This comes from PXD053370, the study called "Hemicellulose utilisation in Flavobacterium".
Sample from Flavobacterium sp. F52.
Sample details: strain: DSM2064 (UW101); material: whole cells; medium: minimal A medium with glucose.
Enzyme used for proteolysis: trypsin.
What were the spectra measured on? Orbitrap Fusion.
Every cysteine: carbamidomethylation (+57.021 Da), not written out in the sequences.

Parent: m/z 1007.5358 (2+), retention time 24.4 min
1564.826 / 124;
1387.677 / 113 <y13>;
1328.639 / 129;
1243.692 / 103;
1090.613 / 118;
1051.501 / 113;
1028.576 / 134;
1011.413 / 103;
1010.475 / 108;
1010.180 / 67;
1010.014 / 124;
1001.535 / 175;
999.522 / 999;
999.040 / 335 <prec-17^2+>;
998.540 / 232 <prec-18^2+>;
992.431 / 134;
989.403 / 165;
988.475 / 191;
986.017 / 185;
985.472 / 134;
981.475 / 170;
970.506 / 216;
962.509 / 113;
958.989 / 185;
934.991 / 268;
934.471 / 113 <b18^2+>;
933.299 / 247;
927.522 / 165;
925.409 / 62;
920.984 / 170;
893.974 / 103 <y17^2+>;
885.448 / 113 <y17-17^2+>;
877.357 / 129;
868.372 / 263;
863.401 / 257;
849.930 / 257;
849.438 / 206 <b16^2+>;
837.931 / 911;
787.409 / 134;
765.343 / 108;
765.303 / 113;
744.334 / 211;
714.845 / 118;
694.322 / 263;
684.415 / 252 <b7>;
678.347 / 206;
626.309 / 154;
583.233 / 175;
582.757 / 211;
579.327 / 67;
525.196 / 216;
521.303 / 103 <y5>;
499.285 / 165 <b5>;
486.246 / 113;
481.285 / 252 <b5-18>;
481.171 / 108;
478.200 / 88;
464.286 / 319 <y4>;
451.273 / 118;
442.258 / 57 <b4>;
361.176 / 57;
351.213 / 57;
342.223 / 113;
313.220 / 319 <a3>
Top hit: NLLTGKGEITSQNHGFAVK (prob. 0.99)
Elemental formula: C88H144N26O28 | Calculated mass: 2013.0643 Da | Share of listed intensity explained: 23% | Cleavages seen: 9 of 18 | Protein: Carbamoyl phosphate synthase small chain (carA, A0AAC9CZY5) | Measured neutral mass: 2013.057 Da